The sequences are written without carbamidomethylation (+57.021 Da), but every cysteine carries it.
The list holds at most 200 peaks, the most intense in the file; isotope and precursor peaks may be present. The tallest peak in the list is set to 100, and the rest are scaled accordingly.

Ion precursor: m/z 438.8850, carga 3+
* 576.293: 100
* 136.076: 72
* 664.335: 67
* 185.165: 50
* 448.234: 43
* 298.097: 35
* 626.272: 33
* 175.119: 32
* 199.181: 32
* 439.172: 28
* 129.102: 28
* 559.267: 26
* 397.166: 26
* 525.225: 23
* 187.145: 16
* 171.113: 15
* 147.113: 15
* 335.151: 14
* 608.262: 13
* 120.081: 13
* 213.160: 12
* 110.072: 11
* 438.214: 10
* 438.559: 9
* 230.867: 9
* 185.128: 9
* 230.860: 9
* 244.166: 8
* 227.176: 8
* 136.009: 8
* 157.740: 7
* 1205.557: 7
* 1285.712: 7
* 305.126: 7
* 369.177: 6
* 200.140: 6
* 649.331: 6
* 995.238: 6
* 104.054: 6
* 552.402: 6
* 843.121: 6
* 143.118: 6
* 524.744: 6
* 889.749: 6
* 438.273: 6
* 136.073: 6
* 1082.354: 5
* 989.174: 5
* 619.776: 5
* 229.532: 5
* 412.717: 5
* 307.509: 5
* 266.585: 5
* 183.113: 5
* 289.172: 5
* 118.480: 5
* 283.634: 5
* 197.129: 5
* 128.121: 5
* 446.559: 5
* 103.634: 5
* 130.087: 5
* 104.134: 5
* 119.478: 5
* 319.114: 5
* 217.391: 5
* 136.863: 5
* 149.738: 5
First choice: CHVQTIQLCR [99%]
Mods: only the fixed ones | Chemical formula: C53H91N19O16S2 | Theoretical neutral mass: 1313.6333 Da | Precursor mass error: -0.1 ppm | Bond coverage: 8 of 9 | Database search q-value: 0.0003 | Protein: Pescadillo homolog (Pes1, Q9EQ61) | Organism: Mus musculus | Precursor neutral mass: 1313.633 Da | Residues the ladder does not order: C1-H2
Ions assigned: 110.072 (imm H); 175.119 (y1); 298.097 (b2); 305.126 (b5-NH3^2); 335.151 (y2); 397.166 (b3); 448.234 (y3); 525.225 (b4); 559.267 (y4-NH3); 576.293 (y4); 608.262 (b5-H2O); 626.272 (b5)

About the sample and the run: The sample under study is from Mus musculus. Proteins were cut into peptides with trypsin. Measured on Q Exactive HF. Where isotope peaks gave a fragment's charge, it was converted to its singly charged m/z.